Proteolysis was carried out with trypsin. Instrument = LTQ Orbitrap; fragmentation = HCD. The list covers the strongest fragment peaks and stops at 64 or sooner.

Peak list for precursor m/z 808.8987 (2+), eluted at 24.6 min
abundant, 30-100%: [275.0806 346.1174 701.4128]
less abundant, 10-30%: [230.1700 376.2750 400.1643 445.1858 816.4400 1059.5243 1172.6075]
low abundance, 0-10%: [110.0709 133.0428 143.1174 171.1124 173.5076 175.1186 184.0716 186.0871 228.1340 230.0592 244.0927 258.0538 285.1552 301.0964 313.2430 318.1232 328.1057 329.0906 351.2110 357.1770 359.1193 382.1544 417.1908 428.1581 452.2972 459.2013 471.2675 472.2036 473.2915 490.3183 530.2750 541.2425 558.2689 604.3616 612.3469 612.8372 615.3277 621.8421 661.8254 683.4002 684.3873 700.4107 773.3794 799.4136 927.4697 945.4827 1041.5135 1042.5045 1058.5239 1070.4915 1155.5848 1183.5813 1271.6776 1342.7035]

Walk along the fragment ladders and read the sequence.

The precursor appears at m/z 808.8987 with charge 2+; its neutral mass is 1615.783 Da.

y ladder from the C-terminus, baseline water + proton = 19.018:
y1 376.2750: +357.2572 = K(+229.16)
y2 490.3183: +114.0433 = N
y3 604.3616: +114.0433 = N
y4 701.4128: +97.0512 = P
y5 816.4400: +115.0272 = D
y6 945.4827: +129.0427 = E
y7 1059.5243: +114.0416 = N
y8 1172.6075: +113.0832 = L/I
y9 1271.6776: +99.0701 = V
y10 1342.7035: +71.0259 = A
Gap between the last y ion and the whole peptide (MH+): 274.09 = a gap, perhaps C(+57.02) + N

b ladder, starting at 1.007 for a proton, read from the N-terminus:
b2 275.0806: +274.0733 = a gap, perhaps C(+57.02) + N
b3 346.1174: +71.0368 = A
b4 445.1858: +99.0684 = V
b5 558.2689: +113.0831 = L/I

So far the sequence reads <274.0733>AVLNEDPNNK[+229.1629], with masses in place of the unread parts. L stands for leucine or isoleucine, which have the same mass.

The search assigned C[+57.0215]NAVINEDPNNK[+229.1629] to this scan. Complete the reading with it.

The gap of 274.0733 is C[+57.0215]N, calculated 274.074.
The whole peptide comes to 1615.783 Da, against 1615.783 measured.

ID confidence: high
Peaks accounted for:
133.0428  a1
143.1174  int(AV-CO)
171.1124  int(AV)
186.0871  int(NA)
228.1340  int(IN)
230.1700  cleaved tag
244.0927  int(NE)
258.0538  b2-NH3
275.0806  b2
285.1552  int(NAV)
318.1232  a3
328.1057  b3-H2O
329.0906  b3-NH3
346.1174  b3
357.1770  int(INE)
359.1193  int(NED)
376.2750  y1
417.1908  a4
428.1581  b4-NH3
445.1858  b4
472.2036  int(INED)
473.2915  y2-NH3
490.3183  y2
530.2750  a5
541.2425  b5-NH3
558.2689  b5
604.3616  y3
683.4002  y4-H2O
684.3873  y4-NH3
701.4128  y4
799.4136  y5-NH3
816.4400  y5
927.4697  y6-H2O
945.4827  y6
1041.5135  y7-H2O
1042.5045  y7-NH3
1059.5243  y7
1155.5848  y8-NH3
1172.6075  y8
1271.6776  y9
1342.7035  y10